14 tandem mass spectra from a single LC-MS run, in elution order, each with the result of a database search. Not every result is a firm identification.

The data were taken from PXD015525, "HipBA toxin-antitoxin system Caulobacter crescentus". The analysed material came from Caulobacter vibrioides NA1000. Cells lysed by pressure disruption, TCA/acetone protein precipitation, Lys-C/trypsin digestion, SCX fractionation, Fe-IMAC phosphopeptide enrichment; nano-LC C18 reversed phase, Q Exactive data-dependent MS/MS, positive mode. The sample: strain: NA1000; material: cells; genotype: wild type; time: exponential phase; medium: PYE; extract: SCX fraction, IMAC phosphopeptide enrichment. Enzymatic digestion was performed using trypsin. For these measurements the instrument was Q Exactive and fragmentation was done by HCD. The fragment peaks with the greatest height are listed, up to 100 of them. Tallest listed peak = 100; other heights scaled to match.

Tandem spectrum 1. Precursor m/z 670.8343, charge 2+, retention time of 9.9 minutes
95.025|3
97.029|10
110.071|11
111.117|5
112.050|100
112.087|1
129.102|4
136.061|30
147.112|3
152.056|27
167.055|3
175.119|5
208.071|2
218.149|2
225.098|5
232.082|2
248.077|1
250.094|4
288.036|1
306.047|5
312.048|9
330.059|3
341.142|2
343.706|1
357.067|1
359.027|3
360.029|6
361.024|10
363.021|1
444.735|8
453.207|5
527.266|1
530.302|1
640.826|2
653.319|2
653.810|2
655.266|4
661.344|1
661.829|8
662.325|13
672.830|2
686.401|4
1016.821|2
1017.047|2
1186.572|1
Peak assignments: 175.119 is y1 +R, 530.302 is y5, 686.401 is y6 +R, 343.706 is y6²⁺, 444.735 is y8²⁺ +SD, 225.098 is b2 +HS, 453.207 is b4 +LD, 655.266 is b6 +SD, 1186.572 is y11-NH3, 661.829 is parent-H2O²⁺, 662.325 is parent-NH3²⁺, 110.071 is immonium H, 112.087 is immonium R-NH3
Peptide: HSLDSDRQVAGR 90%
Formula: C53H89N21O20 | Source protein: Esterase lipase Family protein (CCNA_00388, A0A0H3C6Q2) | Organism: Caulobacter vibrioides | Neutral mass: 1339.654 Da

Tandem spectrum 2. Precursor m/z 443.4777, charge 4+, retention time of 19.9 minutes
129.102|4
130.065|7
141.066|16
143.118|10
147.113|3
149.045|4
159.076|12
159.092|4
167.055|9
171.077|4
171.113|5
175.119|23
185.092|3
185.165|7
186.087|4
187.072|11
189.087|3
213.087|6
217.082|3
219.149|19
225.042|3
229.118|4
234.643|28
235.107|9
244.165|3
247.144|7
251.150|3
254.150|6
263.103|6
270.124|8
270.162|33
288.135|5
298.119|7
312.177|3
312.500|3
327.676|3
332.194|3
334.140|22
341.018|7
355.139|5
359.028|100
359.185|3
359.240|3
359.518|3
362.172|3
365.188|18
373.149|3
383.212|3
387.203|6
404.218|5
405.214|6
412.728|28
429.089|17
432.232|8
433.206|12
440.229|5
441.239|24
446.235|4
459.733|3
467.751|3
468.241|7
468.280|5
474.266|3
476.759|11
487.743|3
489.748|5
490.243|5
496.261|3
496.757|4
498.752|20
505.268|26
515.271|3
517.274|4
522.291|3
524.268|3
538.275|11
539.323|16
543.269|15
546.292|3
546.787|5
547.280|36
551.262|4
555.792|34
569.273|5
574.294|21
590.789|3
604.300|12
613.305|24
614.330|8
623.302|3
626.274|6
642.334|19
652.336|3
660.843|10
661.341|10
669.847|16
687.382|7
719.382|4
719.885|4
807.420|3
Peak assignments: 175.119 is y1 +R, 270.162 is y4²⁺ +HAR, 327.676 is y5²⁺ +D, 412.728 is y7²⁺ +GL, 476.759 is y8²⁺ +Q, 505.268 is y9²⁺ +G, 555.792 is y10²⁺ +T, 613.305 is y11²⁺ +D, 669.847 is y12²⁺ +I, 719.382 is y13²⁺ +V, 187.072 is b2 +AD, 334.140 is b3 +F, 433.206 is b4 +V, 546.292 is b5 +I, 522.291 is y4-NH3, 807.420 is y7-NH3, 404.218 is y7-NH3²⁺, 467.751 is y8-H2O²⁺, 468.241 is y8-NH3²⁺, 496.261 is y9-H2O²⁺, 496.757 is y9-NH3²⁺, 546.787 is y10-H2O²⁺, 547.280 is y10-NH3²⁺, 604.300 is y11-H2O²⁺, 660.843 is y12-H2O²⁺, 661.341 is y12-NH3²⁺, 159.076 is a2, 405.214 is a4, 362.172 is int. DFV, 719.885 is y13²⁺+i
Peptide: ADFVIDTGQGLDHARR 99%
Formula: C75H119N25O25 | Source protein: Dephospho-CoA kinase (coaE, P58100) | Organism: Caulobacter vibrioides | Neutral mass: 1769.882 Da

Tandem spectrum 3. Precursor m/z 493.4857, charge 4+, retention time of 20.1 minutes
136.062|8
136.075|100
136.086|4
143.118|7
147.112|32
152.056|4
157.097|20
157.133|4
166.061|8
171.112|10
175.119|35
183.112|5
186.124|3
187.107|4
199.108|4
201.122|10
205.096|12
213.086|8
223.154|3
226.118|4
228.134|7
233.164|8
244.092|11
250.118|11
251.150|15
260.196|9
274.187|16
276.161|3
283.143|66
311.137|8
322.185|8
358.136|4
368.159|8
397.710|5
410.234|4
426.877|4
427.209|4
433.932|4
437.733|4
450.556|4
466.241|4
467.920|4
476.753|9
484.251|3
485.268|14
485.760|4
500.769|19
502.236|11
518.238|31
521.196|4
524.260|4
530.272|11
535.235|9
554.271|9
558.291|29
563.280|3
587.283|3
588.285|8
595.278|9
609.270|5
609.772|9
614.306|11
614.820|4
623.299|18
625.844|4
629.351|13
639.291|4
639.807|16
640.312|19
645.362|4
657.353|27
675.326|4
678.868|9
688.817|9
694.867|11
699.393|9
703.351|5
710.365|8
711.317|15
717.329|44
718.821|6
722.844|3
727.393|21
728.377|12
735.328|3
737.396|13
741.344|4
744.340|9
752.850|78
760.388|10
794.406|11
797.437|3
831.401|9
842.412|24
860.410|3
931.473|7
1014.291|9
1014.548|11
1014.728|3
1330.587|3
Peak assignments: 175.119 is y1 +R, 518.238 is y4 +PMD, 703.351 is y6 +GK, 530.272 is y9²⁺ +REA, 623.299 is y11²⁺ +AD, 688.817 is y12²⁺ +M, 717.329 is y13²⁺ +G, 752.850 is y14²⁺ +A, 502.236 is y14³⁺, 554.271 is y16³⁺ +GV, 311.137 is b2 +YF, 368.159 is b3 +G, 595.278 is b6 +VAG, 744.340 is y14-NH3²⁺, 718.821 is b14-NH3²⁺, 283.143 is a2, 228.134 is int. GVA, 136.075 is immonium Y
Peptide: YFGVAGMADREAGKPMDR 99%
Formula: C84H131N25O26S2 | Source protein: Beta-lactamase family protein (CCNA_03743, A0A0H3CD04) | Organism: Caulobacter vibrioides | Neutral mass: 1969.914 Da

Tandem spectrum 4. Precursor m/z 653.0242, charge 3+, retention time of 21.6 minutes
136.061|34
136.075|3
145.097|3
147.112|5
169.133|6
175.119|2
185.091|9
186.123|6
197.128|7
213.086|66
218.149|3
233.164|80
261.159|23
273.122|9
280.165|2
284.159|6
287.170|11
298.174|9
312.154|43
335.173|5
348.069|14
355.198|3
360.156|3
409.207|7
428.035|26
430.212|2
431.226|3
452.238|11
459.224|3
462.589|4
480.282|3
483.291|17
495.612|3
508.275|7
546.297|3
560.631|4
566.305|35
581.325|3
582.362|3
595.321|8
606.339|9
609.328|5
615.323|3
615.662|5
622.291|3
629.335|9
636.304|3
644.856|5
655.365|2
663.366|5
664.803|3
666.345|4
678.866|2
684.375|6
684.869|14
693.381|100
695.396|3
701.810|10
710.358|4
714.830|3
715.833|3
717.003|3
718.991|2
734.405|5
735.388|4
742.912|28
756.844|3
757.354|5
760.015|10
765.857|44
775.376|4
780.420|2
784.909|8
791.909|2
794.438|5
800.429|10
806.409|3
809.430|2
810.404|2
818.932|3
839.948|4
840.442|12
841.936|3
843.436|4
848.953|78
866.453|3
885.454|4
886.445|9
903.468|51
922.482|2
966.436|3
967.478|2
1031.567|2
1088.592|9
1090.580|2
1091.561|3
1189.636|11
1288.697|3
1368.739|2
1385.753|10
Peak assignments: 147.112 is y1 +K, 606.339 is y5, 735.388 is y6 +E, 806.409 is y7 +A, 903.468 is y8 +P, 452.238 is y8²⁺, 1031.567 is y9 +K, 1088.592 is y10 +G, 1189.636 is y11 +T, 595.321 is y11²⁺, 1288.697 is y12 +V, 644.856 is y12²⁺, 1385.753 is y13 +P, 693.381 is y13²⁺, 742.912 is y14²⁺ +V, 800.429 is y15²⁺ +D, 848.953 is y16²⁺ +P, 566.305 is y16³⁺, 922.482 is y17²⁺ +F, 261.159 is b2 +IF, 186.123 is y2-H2O, 287.170 is y3-CH4SO, 885.454 is y8-H2O, 886.445 is y8-NH3, 1368.739 is y13-NH3, 684.375 is y13-H2O²⁺, 684.869 is y13-NH3²⁺, 734.405 is y14-NH3²⁺, 791.909 is y15-NH3²⁺, 839.948 is y16-H2O²⁺, 840.442 is y16-NH3²⁺, 233.164 is a2, 169.133 is int. VP-CO, 185.091 is int. PD-CO, 197.128 is int. VP, 213.086 is int. PD, 280.165 is int. PVT-H2O, 298.174 is int. PVT, 312.154 is int. PDV, 355.198 is int. PVTG, 360.156 is int. FPD, 409.207 is int. PDVP, 459.224 is int. FPDV, 483.291 is int. PVTGK, 508.275 is int. PDVPV
Peptide: IFPDVPVTGKPAEVRM(ox)GK 99%
Formula: C88H145N23O25S | Source protein: Large ribosomal subunit protein uL16 (rplP, B8H4E1) | Organism: Caulobacter vibrioides | Neutral mass: 1956.051 Da

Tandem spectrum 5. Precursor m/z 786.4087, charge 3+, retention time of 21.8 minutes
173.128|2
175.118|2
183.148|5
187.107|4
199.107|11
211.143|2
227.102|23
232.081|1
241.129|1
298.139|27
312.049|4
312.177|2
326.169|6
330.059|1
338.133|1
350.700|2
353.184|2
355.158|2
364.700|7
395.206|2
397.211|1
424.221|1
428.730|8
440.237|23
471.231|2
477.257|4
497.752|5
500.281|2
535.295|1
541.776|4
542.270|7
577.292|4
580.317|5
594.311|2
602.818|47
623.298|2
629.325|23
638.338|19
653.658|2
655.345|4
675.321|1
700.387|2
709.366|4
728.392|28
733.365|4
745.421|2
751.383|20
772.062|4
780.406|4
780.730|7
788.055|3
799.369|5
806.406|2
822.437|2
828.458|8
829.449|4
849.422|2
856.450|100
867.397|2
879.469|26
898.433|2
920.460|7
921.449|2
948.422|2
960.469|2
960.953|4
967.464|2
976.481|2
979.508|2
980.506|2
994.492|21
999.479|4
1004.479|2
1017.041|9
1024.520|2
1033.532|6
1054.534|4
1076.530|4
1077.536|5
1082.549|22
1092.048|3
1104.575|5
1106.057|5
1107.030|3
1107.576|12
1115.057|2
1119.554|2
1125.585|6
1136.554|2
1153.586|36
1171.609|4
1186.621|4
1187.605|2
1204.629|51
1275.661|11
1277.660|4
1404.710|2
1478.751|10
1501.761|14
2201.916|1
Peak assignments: 424.221 is y4, 580.317 is y5 +R, 709.366 is y6 +E, 822.437 is y7 +L, 879.469 is y8 +G, 440.237 is y8²⁺, 994.492 is y9 +D, 497.752 is y9²⁺, 1107.576 is y10 +L, 1204.629 is y11 +P, 602.818 is y11²⁺, 1275.661 is y12 +A, 638.338 is y12²⁺, 1404.710 is y13 +E, 1501.761 is y14 +P, 751.383 is y14²⁺, 500.281 is b4, 629.325 is b5 +E, 728.392 is b6 +V, 364.700 is b6²⁺, 856.450 is b7 +Q, 428.730 is b7²⁺, 477.257 is b8²⁺ +P, 1082.549 is b9 +E, 541.776 is b9²⁺, 1153.586 is b10 +A, 577.292 is b10²⁺, 1478.751 is b13 +PLD, 1024.520 is b19²⁺, 1106.057 is b20²⁺ +Y, 976.481 is y9-H2O, 1186.621 is y11-H2O, 1187.605 is y11-NH3, 594.311 is y11-NH3²⁺, 806.406 is y15-H2O²⁺, 920.460 is y17-H2O²⁺, 241.129 is b2-NH3, 1136.554 is b10-NH3, 828.458 is a7, 1125.585 is a10, 780.406 is parent-H2O³⁺, 780.730 is parent-NH3³⁺, 183.148 is int. PL-CO, 199.107 is int. PE-CO, 211.143 is int. PL, 227.102 is int. PE, 298.139 is int. PEA, 326.169 is int. PLD, 355.158 is int. QPE, 397.211 is int. APLD
Peptide: TRIEEVQPEAPLDGLERGGYK 99%
Formula: C102H165N29O35 | Source protein: M61 glycyl aminopeptidase (CCNA_03146, A0A0H3CCH2) | Organism: Caulobacter vibrioides | Neutral mass: 2356.204 Da

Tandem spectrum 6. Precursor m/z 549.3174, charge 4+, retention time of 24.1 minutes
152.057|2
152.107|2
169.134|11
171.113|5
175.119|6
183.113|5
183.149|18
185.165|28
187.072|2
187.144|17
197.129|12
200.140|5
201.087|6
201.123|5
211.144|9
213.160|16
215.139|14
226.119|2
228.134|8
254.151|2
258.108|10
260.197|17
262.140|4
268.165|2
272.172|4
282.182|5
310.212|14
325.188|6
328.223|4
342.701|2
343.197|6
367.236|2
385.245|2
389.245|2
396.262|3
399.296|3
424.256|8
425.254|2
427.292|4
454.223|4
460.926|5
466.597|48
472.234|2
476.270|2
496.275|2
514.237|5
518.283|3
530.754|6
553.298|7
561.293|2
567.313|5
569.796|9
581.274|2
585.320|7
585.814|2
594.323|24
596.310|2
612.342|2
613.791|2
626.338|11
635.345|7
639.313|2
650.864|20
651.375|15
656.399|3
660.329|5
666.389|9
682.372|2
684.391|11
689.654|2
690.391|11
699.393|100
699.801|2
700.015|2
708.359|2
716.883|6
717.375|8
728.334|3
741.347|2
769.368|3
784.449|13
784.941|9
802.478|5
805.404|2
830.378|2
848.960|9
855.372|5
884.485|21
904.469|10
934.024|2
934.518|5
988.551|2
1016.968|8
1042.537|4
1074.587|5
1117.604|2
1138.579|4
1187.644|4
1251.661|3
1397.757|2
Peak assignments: 260.197 is y2 +LK, 389.245 is y3 +E, 518.283 is y4 +E, 802.478 is y6 +RK, 268.165 is y6³⁺, 988.551 is y8 +AD, 1187.644 is y10 +AQ, 594.323 is y10²⁺, 650.864 is y11²⁺ +L, 699.393 is y12²⁺ +P, 466.597 is y12³⁺, 784.449 is y14²⁺ +GL, 848.960 is y15²⁺ +E, 884.485 is y16²⁺ +A, 934.024 is y17²⁺ +V, 215.139 is b2 +LT, 328.223 is b3 +L, 427.292 is b4 +V, 684.391 is b7 +AEG, 585.320 is y10-H2O²⁺, 585.814 is y10-NH3²⁺, 690.391 is y12-H2O²⁺, 197.129 is b2-H2O, 310.212 is b3-H2O, 666.389 is b7-H2O, 187.144 is a2, 399.296 is a4, 656.399 is a7, 171.113 is int. VA, 183.149 is int. LP-CO, 185.165 is int. LV-CO, 187.072 is int. EG, 201.087 is int. AE, 211.144 is int. LP, 213.160 is int. LV, 258.108 is int. AEG, 282.182 is int. PLA, 385.245 is int. TLVA
Peptide: LTLVAEGLPLAQADRKEELK 99%
Formula: C97H168N26O31 | Source protein: Glycine--tRNA ligase beta subunit (glyS, A0A0H3C804) | Organism: Caulobacter vibrioides | Neutral mass: 2193.240 Da

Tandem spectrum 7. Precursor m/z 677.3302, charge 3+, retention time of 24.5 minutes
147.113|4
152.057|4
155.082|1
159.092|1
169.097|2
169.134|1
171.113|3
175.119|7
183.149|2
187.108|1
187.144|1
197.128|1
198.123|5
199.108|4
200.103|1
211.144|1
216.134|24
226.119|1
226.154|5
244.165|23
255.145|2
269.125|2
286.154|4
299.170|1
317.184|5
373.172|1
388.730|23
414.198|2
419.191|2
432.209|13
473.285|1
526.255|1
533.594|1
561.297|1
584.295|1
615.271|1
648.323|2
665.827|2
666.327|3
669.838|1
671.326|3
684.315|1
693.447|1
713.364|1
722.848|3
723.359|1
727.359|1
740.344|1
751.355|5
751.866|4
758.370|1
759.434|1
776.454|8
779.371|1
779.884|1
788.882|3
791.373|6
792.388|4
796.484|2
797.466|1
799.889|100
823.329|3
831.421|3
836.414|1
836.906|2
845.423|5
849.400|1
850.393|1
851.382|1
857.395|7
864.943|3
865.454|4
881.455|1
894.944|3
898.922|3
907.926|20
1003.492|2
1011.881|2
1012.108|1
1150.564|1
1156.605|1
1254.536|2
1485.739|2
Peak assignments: 175.119 is y1 +R, 473.285 is y4 +LGQ, 776.454 is y6 +FR, 388.730 is y6²⁺, 584.295 is y9²⁺ +FED, 665.827 is y10²⁺ +Y, 722.848 is y11²⁺ +N, 751.355 is y12²⁺ +G, 799.889 is y13²⁺ +P, 857.395 is y14²⁺ +D, 907.926 is y15²⁺ +T, 216.134 is b2 +SK, 317.184 is b3 +T, 159.092 is b3²⁺, 432.209 is b4 +D, 1254.536 is b11, 286.154 is y2-NH3, 759.434 is y6-NH3, 1003.492 is y8-NH3, 1150.564 is y9-NH3, 791.373 is y13-NH3²⁺, 898.922 is y15-H2O²⁺, 198.123 is b2-H2O, 199.108 is b2-NH3, 299.170 is b3-H2O, 414.198 is b4-H2O, 671.326 is parent-H2O³⁺, 155.082 is int. PG, 171.113 is int. LG, 269.125 is int. PGN, 666.327 is y10²⁺+i
Peptide: SKTDPGNYFEDFRLGQR 99%
Formula: C89H132N26O29 | Source protein: Dehydrogenase with MaoC-like domain/dehydrogenase with MaoC-like domain (CCNA_03771, A0A0H3CE00) | Organism: Caulobacter vibrioides | Neutral mass: 2028.969 Da

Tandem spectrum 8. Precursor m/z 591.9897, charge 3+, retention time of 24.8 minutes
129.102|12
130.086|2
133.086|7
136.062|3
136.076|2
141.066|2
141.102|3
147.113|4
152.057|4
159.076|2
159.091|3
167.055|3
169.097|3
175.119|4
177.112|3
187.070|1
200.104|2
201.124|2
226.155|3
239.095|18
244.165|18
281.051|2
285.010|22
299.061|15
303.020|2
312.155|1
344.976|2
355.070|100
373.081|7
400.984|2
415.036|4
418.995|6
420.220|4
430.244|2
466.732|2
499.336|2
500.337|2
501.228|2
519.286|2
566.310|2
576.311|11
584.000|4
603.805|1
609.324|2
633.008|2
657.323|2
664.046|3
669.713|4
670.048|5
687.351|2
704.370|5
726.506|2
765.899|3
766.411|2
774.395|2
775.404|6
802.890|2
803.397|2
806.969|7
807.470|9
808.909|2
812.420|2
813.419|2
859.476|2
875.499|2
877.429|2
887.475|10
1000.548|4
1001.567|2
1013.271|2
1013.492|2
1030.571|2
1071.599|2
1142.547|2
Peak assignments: 147.113 is y1 +K, 244.165 is y2 +P, 1030.571 is b9, 765.899 is b13²⁺, 129.102 is y1-H2O, 130.086 is y1-NH3, 226.155 is y2-H2O, 887.475 is parent²⁺, 159.091 is immonium W
Peptide: KFIWDALGVKQEDPK 60%
Neutral mass: 1772.947 Da

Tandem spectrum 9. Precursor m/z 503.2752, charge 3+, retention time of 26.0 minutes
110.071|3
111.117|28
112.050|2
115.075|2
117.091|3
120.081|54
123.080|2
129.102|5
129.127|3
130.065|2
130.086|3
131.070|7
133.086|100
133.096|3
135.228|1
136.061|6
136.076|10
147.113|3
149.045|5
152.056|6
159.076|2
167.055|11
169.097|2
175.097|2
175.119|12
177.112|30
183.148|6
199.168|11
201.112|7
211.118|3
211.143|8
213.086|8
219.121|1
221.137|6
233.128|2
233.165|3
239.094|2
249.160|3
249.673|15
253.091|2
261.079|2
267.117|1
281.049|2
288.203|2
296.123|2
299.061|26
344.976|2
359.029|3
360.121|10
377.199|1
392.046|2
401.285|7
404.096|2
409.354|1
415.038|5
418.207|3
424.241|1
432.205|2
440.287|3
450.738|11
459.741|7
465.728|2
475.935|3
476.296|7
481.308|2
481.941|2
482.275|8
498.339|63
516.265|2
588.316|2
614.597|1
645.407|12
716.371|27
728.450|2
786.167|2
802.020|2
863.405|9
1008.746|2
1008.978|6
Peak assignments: 175.119 is y1 +R, 288.203 is y2 +I, 401.285 is y3 +L, 498.339 is y4 +P, 249.673 is y4²⁺, 645.407 is y5 +F, 716.371 is b6, 863.405 is b7 +M(ox), 432.205 is b7²⁺, 481.308 is y4-NH3, 211.118 is b2-NH3, 481.941 is parent-CH4SO³⁺, 360.121 is int. PDM(ox), 120.081 is immonium F, 136.076 is immonium Y
Peptide: ARLYPDM(ox)FPLIR 99%
Formula: C70H110N18O17S | Source protein: DUF1993 domain-containing protein (CCNA_03769, A0A0H3CD32) | Organism: Caulobacter vibrioides | Neutral mass: 1506.804 Da

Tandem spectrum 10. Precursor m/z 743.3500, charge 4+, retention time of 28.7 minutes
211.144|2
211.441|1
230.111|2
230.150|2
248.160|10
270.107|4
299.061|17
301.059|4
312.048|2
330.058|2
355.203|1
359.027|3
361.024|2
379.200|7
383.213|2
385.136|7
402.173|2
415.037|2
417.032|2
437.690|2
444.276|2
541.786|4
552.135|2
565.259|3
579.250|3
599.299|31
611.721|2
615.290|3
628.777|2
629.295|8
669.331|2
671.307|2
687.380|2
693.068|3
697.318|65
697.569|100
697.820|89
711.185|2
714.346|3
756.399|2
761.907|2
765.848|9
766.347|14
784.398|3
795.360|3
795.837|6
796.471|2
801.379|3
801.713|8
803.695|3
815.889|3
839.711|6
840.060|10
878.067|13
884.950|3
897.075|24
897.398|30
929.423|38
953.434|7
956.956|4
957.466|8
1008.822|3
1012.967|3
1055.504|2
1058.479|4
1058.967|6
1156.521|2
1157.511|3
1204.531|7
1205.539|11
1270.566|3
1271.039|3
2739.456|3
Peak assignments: 248.160 is y2 +TK, 379.200 is y3 +M, 671.307 is y5 +YE, 541.786 is y9²⁺, 599.299 is y10²⁺ +D, 765.848 is y13²⁺ +SMD, 956.956 is y16²⁺ +PWV, 801.379 is y20³⁺, 878.067 is y22³⁺ +DD, 897.075 is y23³⁺ +G, 929.423 is y24³⁺ +P, 697.318 is y24⁴⁺, 1058.479 is b10, 230.150 is y2-H2O, 795.360 is y7-H2O, 270.107 is int. PGD, 385.136 is int. PGDD, 697.569 is y24⁴⁺+i, 697.820 is y24⁴⁺+2i, 766.347 is y13²⁺+i, 801.713 is y20³⁺+i, 957.466 is y16²⁺+i
Peptide: IAPGDDFDRAPWVSMDDRLAAYEMTK 90%
Formula: C130H196N34O42S2 | Source protein: LacI-family transcriptional regulator (CCNA_02132, A0A0H3C9V7) | Organism: Caulobacter vibrioides | Neutral mass: 2969.371 Da

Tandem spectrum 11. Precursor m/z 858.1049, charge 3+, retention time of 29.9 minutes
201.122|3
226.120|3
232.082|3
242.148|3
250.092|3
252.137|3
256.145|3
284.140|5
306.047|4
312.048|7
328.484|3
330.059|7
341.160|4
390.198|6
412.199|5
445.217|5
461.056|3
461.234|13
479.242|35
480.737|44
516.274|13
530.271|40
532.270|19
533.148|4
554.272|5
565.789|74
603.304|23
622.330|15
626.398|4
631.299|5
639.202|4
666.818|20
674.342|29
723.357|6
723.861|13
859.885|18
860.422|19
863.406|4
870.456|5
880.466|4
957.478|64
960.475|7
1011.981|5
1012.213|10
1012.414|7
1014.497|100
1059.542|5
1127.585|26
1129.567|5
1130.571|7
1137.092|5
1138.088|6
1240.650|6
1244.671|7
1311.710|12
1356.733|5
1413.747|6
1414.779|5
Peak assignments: 390.198 is y4, 461.234 is y5 +A, 532.270 is y6 +A, 603.304 is y7 +A, 674.342 is y8 +A, 860.422 is y9 +W, 957.478 is y10 +P, 479.242 is y10²⁺, 1014.497 is y11 +G, 1127.585 is y12 +L, 1240.650 is y13 +L, 1311.710 is y14 +A, 1137.092 is y23²⁺, 631.299 is b12²⁺, 666.818 is b13²⁺ +A, 723.357 is b14²⁺ +L, 242.148 is int. AVA, 256.145 is int. PW-CO, 284.140 is int. PW, 341.160 is int. GPW, 412.199 is int. GPWA
Peptide: SDPPGFPHQQAVALLGPWAAAAAGDK 90%
Formula: C117H174N32O34 | Source protein: Tetratricopeptide repeat family protein (CCNA_01396, A0A0H3C996) | Organism: Caulobacter vibrioides | Neutral mass: 2571.293 Da

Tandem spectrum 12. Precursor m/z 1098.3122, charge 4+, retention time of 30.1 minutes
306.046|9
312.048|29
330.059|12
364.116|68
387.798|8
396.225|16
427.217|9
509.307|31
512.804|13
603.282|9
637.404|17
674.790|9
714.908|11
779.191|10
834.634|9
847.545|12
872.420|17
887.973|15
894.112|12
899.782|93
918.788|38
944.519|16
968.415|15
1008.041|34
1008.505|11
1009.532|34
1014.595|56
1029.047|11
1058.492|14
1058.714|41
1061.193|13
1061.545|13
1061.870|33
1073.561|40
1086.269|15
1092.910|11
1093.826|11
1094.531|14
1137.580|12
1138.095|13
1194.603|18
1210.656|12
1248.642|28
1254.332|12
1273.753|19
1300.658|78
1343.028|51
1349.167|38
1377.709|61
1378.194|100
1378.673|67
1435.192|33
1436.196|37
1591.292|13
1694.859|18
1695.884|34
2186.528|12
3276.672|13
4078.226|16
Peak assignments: 512.804 is y9²⁺, 887.973 is y15²⁺, 944.519 is y16²⁺ +I, 1137.580 is y19²⁺ +EQE, 1194.603 is y20²⁺ +N, 1300.658 is y22²⁺ +PD, 1349.167 is y23²⁺ +P, 899.782 is y23³⁺, 1377.709 is y24²⁺ +G, 918.788 is y24³⁺, 1435.192 is y25²⁺ +D, 1695.884 is y30²⁺, 1343.028 is y36³⁺, 1061.545 is y38⁴⁺ +DT, 364.116 is b3 +M(ox)DT, 872.420 is b8, 1210.656 is b11 +KPL, 3276.672 is y29-NH3, 1093.826 is parent-H2O⁴⁺, 396.225 is int. PGIQ, 427.217 is int. PTLD, 509.307 is int. PGIQI, 637.404 is int. PGIQIK
Peptide: M(ox)DTPGIQIKPLPTLDGPPDNEQEINQVFFDNVRVPVANR 90%
Formula: C193H305N53O62S | Source protein: Acyl-CoA dehydrogenase (CCNA_02215, A0A0H3C9U5) | Organism: Caulobacter vibrioides | Neutral mass: 4389.220 Da

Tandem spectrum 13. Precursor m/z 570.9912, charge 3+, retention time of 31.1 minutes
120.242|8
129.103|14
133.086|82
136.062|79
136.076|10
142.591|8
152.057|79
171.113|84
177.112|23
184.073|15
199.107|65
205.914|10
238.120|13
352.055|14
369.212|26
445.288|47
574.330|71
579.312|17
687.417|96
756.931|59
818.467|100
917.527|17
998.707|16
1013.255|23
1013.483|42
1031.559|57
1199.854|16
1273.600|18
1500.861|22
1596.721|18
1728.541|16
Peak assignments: 445.288 is y4, 574.330 is y5 +E, 687.417 is y6 +I, 917.527 is y8 +VM, 1031.559 is y9 +N, 756.931 is y14²⁺, 199.107 is b2 +PT, 129.103 is y1-H2O, 171.113 is a2, 369.212 is int. PSAL
Peptide: PTPSALLNVMIEAARK 90%
Formula: C75H131N21O22S | Source protein: Inositol-1-monophosphatase (CCNA_03378, A0A0H3CD45) | Organism: Caulobacter vibrioides | Neutral mass: 1709.952 Da

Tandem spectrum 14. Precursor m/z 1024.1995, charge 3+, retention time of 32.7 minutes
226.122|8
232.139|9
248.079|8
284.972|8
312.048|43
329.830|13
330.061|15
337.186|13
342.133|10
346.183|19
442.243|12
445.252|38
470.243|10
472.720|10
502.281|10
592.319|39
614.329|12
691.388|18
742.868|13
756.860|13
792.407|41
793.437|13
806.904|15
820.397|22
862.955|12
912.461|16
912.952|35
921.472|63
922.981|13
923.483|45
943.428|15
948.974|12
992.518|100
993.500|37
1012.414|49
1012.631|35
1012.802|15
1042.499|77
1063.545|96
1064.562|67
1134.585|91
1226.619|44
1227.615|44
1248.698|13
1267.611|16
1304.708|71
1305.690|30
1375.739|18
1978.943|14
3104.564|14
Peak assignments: 232.139 is y2 +GR, 346.183 is y3 +N, 445.252 is y4 +V, 592.319 is y5 +F, 691.388 is y6 +V, 921.472 is y8 +ET, 992.518 is y9 +A, 1063.545 is y10 +A, 1134.585 is y11 +A, 1304.708 is y13 +GL, 1375.739 is y14 +A, 922.981 is y19²⁺, 1226.619 is b13, 912.461 is b20²⁺, 923.483 is b10-H2O, 337.186 is int. PPAA, 1227.615 is b13+i
Peptide: ALPPAAPAHDGEVPAGPFAGLAAAETVFVNGR 90%
Formula: C139H212N38O41 | Source protein: FeS assembly protein SufD (sufD, A0A0H3C7S9) | Organism: Caulobacter vibrioides | Neutral mass: 3069.577 Da